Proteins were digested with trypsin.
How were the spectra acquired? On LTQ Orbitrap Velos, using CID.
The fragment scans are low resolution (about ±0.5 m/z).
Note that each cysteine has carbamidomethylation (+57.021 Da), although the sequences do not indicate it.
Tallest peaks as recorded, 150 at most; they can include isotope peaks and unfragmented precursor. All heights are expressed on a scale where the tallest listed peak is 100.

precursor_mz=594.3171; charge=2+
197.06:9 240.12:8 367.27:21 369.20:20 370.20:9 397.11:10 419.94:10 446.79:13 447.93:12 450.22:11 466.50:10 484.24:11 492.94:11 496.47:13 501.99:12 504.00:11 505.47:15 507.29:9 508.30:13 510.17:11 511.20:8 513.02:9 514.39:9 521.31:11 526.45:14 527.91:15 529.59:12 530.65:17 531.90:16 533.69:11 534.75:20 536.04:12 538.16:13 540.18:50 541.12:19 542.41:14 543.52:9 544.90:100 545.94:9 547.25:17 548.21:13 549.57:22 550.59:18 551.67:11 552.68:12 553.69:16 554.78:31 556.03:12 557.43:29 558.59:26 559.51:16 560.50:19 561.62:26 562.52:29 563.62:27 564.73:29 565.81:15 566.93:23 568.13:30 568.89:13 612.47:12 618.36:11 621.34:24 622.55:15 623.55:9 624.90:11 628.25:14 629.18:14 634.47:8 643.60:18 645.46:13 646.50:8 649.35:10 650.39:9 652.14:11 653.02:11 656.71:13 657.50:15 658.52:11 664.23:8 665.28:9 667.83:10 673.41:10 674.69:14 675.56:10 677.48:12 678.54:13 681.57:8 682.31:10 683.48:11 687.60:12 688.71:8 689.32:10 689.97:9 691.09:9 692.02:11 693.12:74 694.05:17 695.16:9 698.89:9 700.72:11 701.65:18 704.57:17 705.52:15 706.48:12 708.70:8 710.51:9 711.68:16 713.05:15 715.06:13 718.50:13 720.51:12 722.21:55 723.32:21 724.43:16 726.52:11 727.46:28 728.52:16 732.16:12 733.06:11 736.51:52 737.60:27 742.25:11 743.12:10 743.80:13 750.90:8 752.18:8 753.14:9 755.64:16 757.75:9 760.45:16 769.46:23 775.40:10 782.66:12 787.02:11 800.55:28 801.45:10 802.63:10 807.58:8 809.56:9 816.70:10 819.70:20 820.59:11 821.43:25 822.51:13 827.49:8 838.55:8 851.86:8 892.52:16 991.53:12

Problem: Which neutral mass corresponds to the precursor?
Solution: 1186.620 Da, from (m/z − 1.00728) × 2.

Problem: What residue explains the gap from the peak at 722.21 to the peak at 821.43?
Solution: The match is valine (V): gap 99.22, residue mass 99.07.

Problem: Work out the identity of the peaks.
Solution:
- y3, 369.20
- y4, 484.24
- y5, 621.34
- y6, 722.21
- y7, 821.43
- y8, 892.52
- y9, 991.53
- y10^2, 544.90
- b2, 197.06
- b4, 367.27
- y6 13C, 723.32
- y7 13C, 822.51

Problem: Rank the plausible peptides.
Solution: VPVAVTHDGHR, probability 0.99